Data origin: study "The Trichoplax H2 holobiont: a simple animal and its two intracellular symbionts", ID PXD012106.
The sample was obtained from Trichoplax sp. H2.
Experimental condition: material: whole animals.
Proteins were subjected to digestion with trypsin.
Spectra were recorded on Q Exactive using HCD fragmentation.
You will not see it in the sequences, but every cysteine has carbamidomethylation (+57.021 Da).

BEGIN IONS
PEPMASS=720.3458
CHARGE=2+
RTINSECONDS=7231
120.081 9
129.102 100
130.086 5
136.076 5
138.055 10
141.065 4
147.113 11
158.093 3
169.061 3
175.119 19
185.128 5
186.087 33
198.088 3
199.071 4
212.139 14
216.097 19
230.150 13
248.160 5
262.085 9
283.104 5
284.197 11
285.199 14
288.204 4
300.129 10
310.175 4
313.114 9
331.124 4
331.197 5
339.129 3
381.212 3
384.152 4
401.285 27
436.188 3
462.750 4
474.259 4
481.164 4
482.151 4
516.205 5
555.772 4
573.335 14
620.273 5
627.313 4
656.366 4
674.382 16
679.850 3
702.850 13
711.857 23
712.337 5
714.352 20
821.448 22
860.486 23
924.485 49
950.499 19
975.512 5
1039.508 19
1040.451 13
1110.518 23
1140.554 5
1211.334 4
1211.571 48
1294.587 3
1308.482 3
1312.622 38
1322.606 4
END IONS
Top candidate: ANNTDPISVM(ox)AYK
Estimated confidence: 0.99
Calculated monoisotopic mass: 1438.6762 Da | Bonds covered: 9 of 12 | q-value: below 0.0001 | Protein match: Cystathionine beta-synthase (TRIADDRAFT_30632, B3S7J1) | Measured neutral mass: 1438.677 Da | Order not shown by the fragments: A1-N2, P6-I7, V9-M10
Explained peaks: {"y1+": 147.113, "y2+": 310.175, "y3+": 381.212, "y5+": 627.313, "y6+": 714.352, "y8+": 924.485, "y8++": 462.750, "y9+": 1039.508, "y10+": 1140.554, "b2+": 186.087, "b3+": 300.129, "b5+": 516.205, "y1-H2O+": 129.102, "y1-NH3+": 130.086, "y8-CH4SO+": 860.486, "y9-CH4SO+": 975.512, "b2-NH3+": 169.061, "b3-NH3+": 283.104, "b4-NH3+": 384.152, "a2+": 158.093, "int(NTD-H2O)": 313.114, "int(NTD)": 331.124, "immonium Y": 136.076}
Further peaks fit a co-eluting peptide: KTTCEFTGDILR (2+), giving y1+ 175.119, b2+ 230.150, y2+ 288.204, b3+ 331.197, y3+ 401.285, y5+ 573.335, b5+ 620.273, y6+ 674.382, y7+ 821.448, y8+ 950.499, y9+ 1110.518, y10+ 1211.571, y11+ 1312.622